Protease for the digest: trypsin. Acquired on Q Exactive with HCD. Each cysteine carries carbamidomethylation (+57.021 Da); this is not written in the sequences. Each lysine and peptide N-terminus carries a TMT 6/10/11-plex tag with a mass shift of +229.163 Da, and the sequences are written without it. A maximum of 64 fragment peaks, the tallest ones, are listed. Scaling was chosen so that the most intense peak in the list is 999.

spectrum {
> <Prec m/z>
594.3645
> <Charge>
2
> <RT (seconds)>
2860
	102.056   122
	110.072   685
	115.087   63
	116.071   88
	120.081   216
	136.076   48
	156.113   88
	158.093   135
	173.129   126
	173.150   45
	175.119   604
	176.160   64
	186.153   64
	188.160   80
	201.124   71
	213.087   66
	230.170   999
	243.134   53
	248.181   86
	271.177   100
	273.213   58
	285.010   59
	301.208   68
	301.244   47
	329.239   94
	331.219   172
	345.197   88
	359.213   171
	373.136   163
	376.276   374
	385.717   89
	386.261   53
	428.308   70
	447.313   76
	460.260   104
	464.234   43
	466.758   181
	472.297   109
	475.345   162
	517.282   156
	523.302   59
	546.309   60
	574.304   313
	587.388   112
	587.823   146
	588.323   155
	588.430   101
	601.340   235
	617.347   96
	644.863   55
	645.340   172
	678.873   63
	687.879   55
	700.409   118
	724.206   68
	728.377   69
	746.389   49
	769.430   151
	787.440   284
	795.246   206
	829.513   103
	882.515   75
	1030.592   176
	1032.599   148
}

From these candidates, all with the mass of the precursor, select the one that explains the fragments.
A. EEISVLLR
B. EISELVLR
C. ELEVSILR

Pick C, ELEVSILR.

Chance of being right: 0.99
Explained peaks: {"imm(E)": 102.056, "y1-NH3": 158.093, "y1": 175.119, "tag ion": 230.170, "y2-NH3": 271.177, "a1": 331.219, "b1": 359.213, "b2": 472.297, "y5": 587.388, "b3": 601.340, "b4": 700.409, "b5-H2O": 769.430, "b5": 787.440, "y7": 829.513, "b6-H2O": 882.515}